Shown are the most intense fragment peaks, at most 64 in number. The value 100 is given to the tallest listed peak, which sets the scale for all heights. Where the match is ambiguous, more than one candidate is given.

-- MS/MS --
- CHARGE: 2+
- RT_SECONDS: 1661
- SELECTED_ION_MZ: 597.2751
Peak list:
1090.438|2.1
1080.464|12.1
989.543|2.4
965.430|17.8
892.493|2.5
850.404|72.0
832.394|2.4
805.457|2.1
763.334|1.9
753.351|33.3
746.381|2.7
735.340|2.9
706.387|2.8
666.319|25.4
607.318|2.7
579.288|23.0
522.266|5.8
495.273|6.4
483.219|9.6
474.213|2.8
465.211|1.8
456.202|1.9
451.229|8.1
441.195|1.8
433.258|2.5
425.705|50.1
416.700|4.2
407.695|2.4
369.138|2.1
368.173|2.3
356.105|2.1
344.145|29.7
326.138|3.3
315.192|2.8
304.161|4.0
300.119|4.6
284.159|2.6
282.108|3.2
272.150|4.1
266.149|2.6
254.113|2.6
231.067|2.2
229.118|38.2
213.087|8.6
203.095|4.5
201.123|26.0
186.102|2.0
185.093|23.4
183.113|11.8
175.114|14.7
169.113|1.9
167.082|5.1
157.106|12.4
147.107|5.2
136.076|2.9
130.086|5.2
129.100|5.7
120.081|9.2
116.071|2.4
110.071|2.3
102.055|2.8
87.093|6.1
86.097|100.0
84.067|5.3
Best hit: LDDPSSGAFER [very high, 99%]
Formula: C50H76N14O20
Monoisotopic mass: 1192.5360 Da
Explained intensity: 81%
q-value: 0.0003
Precursor neutral mass: 1192.536 Da
Order not shown by the fragments: E10-R11
Assignments:
- 86.10: imm. L/I
- 850.40: y8
- 425.71: y8^2
- 229.12: b2
- 753.35: y7
- 344.15: b3
- 201.12: a2
- 666.32: y6
- 185.09: int(PS)
- 579.29: y5
- 965.43: y9
- 157.11: y1-18
- 1080.46: y10
- 483.22: y9^2
- 120.08: imm. F
- 213.09: int(DP)
- 451.23: y3
- 522.27: y4
- 167.08: int(PS-18)
- 300.12: int(DPS)
- 416.70: y8-18^2
- 304.16: y2
- 282.11: int(DPS-18)
- 735.34: y7-18
- 102.06: imm. E
- 474.21: y9-18^2
- 832.39: y8-18
- 368.17: y7-18^2
- 441.20: b4

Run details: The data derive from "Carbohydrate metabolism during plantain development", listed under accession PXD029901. The biological material was derived from Musa AAB Group. Fruit pulp proteomes of two plantain banana cultivars were followed from bunch emergence to maturity to study starch and sugar synthesis and breakdown. Five plants per cultivar were sampled repeatedly, one fruit per plant, at successive weeks after bunch emergence (6 to 12 weeks analysed by proteomics), combined with metabolite quantification and flux modelling. Lyophilized fruit pulp; phenol extraction with ammonium acetate precipitation; 20 µg protein trypsin digested, C18 spin column cleanup; Ultimate 3000 UPLC with Q Exactive Orbitrap; label-free quantification in Progenesis with Mascot search. Recorded for this sample: material: fruit pulp; extract: phenol extraction, ammonium acetate precipitation, tryptic digest. The proteins were cleaved with trypsin. The peptides were measured on Q Exactive.